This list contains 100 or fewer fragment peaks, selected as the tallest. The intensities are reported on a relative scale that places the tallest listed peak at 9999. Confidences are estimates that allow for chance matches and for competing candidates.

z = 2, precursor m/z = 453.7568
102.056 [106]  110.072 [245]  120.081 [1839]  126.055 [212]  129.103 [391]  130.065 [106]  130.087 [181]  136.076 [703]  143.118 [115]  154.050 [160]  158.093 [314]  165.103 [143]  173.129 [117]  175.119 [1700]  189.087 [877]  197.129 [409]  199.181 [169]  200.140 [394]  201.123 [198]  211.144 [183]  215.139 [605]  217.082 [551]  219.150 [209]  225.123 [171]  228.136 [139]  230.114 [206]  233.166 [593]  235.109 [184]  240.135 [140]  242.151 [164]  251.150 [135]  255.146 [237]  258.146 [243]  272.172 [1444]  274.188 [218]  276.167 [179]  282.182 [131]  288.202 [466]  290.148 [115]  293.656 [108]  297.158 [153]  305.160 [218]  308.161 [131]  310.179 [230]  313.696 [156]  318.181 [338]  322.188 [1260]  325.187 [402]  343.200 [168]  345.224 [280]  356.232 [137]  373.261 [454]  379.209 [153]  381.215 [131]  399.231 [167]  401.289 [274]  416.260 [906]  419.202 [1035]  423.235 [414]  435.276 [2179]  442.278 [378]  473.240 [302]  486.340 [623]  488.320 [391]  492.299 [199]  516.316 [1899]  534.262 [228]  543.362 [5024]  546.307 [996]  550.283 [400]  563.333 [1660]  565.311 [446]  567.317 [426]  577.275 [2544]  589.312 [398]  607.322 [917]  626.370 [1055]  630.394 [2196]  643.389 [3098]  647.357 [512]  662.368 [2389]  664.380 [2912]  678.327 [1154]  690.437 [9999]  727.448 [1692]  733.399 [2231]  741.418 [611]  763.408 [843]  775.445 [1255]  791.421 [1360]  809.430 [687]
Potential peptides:
1. SEFGLVVR - 0.99
Molecular formula: C41H67N11O12 | Calculated monoisotopic mass: 905.4971 Da | Precursor error: +2.2 ppm | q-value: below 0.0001 | Protein: Serine/threonine-protein kinase ROP18 (ROP18, Q2PAY2) | Position in protein: 379-386 | Species: Toxoplasma gondii
Identified fragments: [(102.056, "immonium E"), (120.081, "immonium F"), (158.093, "y1-NH3"), (175.119, "y1"), (189.087, "a2"), (217.082, "b2"), (274.188, "y2"), (318.181, "int. FGL"), (356.232, "y3-NH3"), (373.261, "y3"), (486.340, "y4"), (534.262, "b5"), (543.362, "y5"), (690.437, "y6")]

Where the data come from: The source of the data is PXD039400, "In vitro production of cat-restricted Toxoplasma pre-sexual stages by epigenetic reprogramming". The study covers Homo sapiens and Toxoplasma gondii RH. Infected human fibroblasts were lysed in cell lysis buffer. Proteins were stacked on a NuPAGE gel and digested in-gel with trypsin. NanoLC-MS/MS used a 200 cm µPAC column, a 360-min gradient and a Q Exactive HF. Recorded for this sample: strain: RH AP2XII-1 mAID / AP2XI-2 mAID; material: infected human foreskin fibroblast cells; genotype: AP2XII-1 and AP2XI-2 conditional double knockdown (auxin-inducible degron); treatment: indole-3-acetic acid (AP2 depletion); time: 48 h; medium: DMEM with 10% fetal bovine serum. The peptides result from digestion with trypsin. Run on Q Exactive HF.